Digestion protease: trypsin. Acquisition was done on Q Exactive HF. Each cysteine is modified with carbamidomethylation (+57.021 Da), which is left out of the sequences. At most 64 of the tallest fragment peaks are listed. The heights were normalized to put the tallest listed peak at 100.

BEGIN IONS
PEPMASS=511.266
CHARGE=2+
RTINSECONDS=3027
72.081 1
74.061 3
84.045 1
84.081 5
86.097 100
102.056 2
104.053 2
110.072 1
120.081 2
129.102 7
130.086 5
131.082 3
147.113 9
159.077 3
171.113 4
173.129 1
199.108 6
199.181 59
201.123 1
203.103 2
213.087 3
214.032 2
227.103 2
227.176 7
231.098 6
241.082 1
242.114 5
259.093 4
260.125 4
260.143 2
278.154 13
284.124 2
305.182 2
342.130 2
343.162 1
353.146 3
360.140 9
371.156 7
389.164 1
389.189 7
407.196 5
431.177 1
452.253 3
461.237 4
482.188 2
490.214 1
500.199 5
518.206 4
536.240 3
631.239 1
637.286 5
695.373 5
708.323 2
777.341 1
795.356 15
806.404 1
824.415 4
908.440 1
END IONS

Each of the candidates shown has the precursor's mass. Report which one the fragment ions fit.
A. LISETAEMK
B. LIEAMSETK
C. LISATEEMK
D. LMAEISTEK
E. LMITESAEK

C; LISATEEMK.

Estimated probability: 99%
Fragment annotation: 74.061 (immonium T), 84.045 (immonium E-18), 84.081 (immonium K-17), 86.097 (immonium L/I), 102.056 (immonium E), 104.053 (immonium M), 129.102 (y1-18), 130.086 (y1-17), 131.082 (int SA-28), 147.113 (y1), 159.077 (int SA), 173.129 (int IS-28), 199.181 (a2), 201.123 (int IS), 203.103 (int TE-28), 213.087 (int TE-18), 227.176 (b2), 231.098 (int TE), 241.082 (int EE-18), 242.114 (int SAT-18), 259.093 (int EE), 260.125 (int SAT), 260.143 (y2-18), 278.154 (y2), 342.130 (int TEE-18), 360.140 (int TEE), 389.164 (int SATE), 389.189 (y3-18), 407.196 (y3), 431.177 (int ATEE), 536.240 (y4), 637.286 (y5), 708.323 (y6), 777.341 (y7-18), 795.356 (y7), 908.440 (y8)